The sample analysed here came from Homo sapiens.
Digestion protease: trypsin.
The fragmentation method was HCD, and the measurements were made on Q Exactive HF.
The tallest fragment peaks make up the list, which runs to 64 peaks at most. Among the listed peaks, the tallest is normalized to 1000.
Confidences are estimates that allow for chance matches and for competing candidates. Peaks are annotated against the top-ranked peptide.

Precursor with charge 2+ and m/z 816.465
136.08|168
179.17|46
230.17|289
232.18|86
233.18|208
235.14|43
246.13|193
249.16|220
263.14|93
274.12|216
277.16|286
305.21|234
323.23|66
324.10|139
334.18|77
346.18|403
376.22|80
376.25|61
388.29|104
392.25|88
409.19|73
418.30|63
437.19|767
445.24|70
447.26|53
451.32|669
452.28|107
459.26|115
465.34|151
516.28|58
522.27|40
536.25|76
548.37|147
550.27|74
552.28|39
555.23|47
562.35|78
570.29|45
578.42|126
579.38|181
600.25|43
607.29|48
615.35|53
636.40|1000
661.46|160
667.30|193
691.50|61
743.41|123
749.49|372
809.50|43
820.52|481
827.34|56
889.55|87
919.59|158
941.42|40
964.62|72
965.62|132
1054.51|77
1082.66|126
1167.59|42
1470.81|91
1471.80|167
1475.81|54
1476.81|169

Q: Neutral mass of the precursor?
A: 1630.915 Da [(m/z − 1.00728) × 2].

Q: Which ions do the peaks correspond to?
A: 136.08: immonium Y | 235.14: YV-CO internal | 246.13: C[Carbamidomethyl]I-CO internal | 249.16: a2 | 263.14: YV internal | 274.12: C[Carbamidomethyl]I internal | 277.16: b2 | 305.21: intact tag | 324.10: YC[Carbamidomethyl] internal | 334.18: YVA internal | 376.22: IYV internal | 409.19: a3 | 437.19: b3 | 447.26: IYVA internal | 451.32: y1 | 522.27: a4 | 536.25: C[Carbamidomethyl]IYV internal | 550.27: b4 | 562.35: y2-NH3 | 579.38: y2 | 600.25: YC[Carbamidomethyl]IY internal | 636.40: y3 | 749.49: y4 | 820.52: y5 | 919.59: y6 | 1082.66: y7

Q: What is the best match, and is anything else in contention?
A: LYC[Carbamidomethyl]IYVAIGQK[TMTpro]
Certainty: firm, 99%

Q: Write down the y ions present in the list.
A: y1, y2, y3, y4, y5, y6 and y7.

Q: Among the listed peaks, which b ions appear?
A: b2, b3 and b4.